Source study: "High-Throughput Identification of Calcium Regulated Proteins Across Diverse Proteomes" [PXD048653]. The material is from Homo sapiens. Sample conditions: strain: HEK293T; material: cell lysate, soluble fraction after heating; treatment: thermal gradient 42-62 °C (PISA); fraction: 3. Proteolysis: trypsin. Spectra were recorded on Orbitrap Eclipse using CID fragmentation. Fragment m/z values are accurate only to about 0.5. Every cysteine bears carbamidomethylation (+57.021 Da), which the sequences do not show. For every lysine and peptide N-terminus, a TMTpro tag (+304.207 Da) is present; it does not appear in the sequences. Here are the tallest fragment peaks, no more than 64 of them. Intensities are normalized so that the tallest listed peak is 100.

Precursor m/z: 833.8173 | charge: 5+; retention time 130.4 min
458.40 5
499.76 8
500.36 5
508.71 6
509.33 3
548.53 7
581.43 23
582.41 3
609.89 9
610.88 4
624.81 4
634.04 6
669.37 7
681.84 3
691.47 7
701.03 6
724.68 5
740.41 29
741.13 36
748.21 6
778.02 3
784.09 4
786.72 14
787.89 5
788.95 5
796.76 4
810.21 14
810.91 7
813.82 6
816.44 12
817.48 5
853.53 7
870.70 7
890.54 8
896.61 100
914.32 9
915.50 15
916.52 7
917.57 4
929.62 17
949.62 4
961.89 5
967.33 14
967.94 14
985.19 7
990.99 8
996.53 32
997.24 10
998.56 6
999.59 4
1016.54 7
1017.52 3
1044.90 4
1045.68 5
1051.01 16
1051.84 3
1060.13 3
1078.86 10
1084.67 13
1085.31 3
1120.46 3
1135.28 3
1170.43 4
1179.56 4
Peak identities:
* 896.61 = y23+++
* 996.53 = y26+++
* 740.41 = b10++
* 929.62 = y24+++
* 1051.01 = y17++ or y27+++
* 915.50 = b5
* 810.21 = y21+++
* 967.33 = y25+++
* 786.72 = y20+++
* 1084.67 = y28+++
* 816.44 = b4
* 914.32 = y14++
* 669.37 = b3
* 916.52 = b5 13C
* 985.19 = y16++
* 1016.54 = b6
* 817.48 = b4 13C
* 1179.56 = b7
* 1017.52 = b6 13C
Proposed sequence: CFGFVTYSNVEEADAAMAASPHAVDGNTVELKR
Confidence in the match: 99%
Lower-ranked matches: none close
Calculated mass: 4164.0542 Da; Error: -1.0 ppm; Matched intensity: 53%; Cleavages seen: 12 of 32; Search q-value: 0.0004; Protein's organism: Homo sapiens; Precursor neutral mass: 4164.050 Da; Stretches of unproven order: C1-G3, D14-M17, S20-R33